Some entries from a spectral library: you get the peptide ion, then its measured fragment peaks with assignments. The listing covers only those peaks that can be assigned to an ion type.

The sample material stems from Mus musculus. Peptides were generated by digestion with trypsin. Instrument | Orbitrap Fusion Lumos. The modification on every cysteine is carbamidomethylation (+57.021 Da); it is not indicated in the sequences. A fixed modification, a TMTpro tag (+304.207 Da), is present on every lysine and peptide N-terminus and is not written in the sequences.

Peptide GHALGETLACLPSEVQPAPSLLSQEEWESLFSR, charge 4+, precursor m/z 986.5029
110.071 17 imm(H)
120.080 22 imm(F)
141.102 6 PA-28 internal
157.097 11 PS-28 internal
158.092 8 y1-17
159.091 14 imm(W)
167.081 26 PS-18 internal
169.097 11 PA internal
173.128 8 SL-28 internal
175.118 21 y1
185.092 20 PS internal
201.123 7 SL internal
211.144 7 LP internal
217.081 5 SE internal
226.118 7 QP internal
228.133 6 VQ internal
229.118 6 EV internal
250.151 17 b2(2+)
262.150 11 y2
280.165 14 LPS-18 internal
288.118 6 GET internal
296.124 20 PSE-18 internal
297.155 6 QPA internal
298.176 7 LPS internal
305.214 23 intact tag
314.136 22 PSE internal
362.236 9 b1
370.722 16 b5(2+)
392.192 6 y3-17
413.203 5 PSEV internal
471.298 8 a2
498.292 5 PSLLS internal
499.294 30 b2
542.309 17 b8(2+)
542.337 5 a3
570.331 51 b3
609.335 17 y5
657.845 5 b10(2+)
683.415 34 b4
869.479 53 b6
924.456 12 y7
952.516 100 b7-18
970.526 64 b7
1035.495 6 y8-18
1053.493 11 y8
1065.599 28 b8-18
1154.648 32 b9
1314.676 6 b10
1397.629 24 y11
1807.888 6 y15
Est. probability: 0.99

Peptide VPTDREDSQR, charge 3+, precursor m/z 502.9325
112.087 14 imm(R-17)
158.092 26 y1-17
175.119 100 y1
305.214 91 intact tag
376.287 20 a1
390.209 50 y3
404.282 78 b1
505.235 14 y4
634.278 24 y5
790.380 29 y6
989.425 11 y8-17
1086.476 33 y9-17
1103.505 29 y9
Est. probability: 0.99

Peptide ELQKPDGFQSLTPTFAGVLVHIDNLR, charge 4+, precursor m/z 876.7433
110.071 24 imm(H)
120.080 56 imm(F)
175.118 25 y1
213.087 11 PD internal
270.108 10 PDG internal
288.202 10 y2
305.214 46 intact tag
402.245 33 y3
434.257 15 b1
463.299 12 LVHI internal
517.272 12 y4
547.340 15 b2
630.357 19 y5
675.401 13 b3
767.415 57 y6
849.459 27 y7-17
866.482 34 y7
979.567 37 y8
1079.705 10 a4
1107.700 100 b4
1135.655 44 y10
1206.693 26 y11
1319.780 42 b6
1353.761 12 y12
1376.802 18 b7
1495.877 19 a8
1523.869 27 b8
1551.859 40 y14
1651.927 31 b9
1720.948 27 b10-18
1738.958 57 b10
1852.041 17 b11
1935.080 19 b12-18
1953.092 32 b12
Est. probability: 0.99

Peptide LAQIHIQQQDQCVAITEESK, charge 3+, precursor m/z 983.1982
110.071 56 imm(H)
223.154 9 IH-28 internal
242.150 10 QI internal
251.150 11 IH internal
305.214 31 intact tag
372.151 9 QQD internal
379.209 11 QIH internal
390.303 14 a1
418.298 22 b1
434.271 63 b5(2+)
451.319 34 y1
489.335 27 b2
490.814 22 b6(2+)
538.351 28 y2
554.843 35 b7(2+)
589.398 13 a3
617.394 85 b3
618.872 17 b8(2+)
667.393 17 y3
702.482 14 a4
730.477 100 b4
740.413 23 b10(2+)
796.438 25 y4
804.443 15 b11(2+)
839.539 17 a5
867.535 67 b5
897.483 50 y5
952.625 12 a6
980.617 18 b6
1010.568 15 y6
1081.602 32 y7
1180.674 12 y8
1364.792 35 b9
Est. probability: 0.99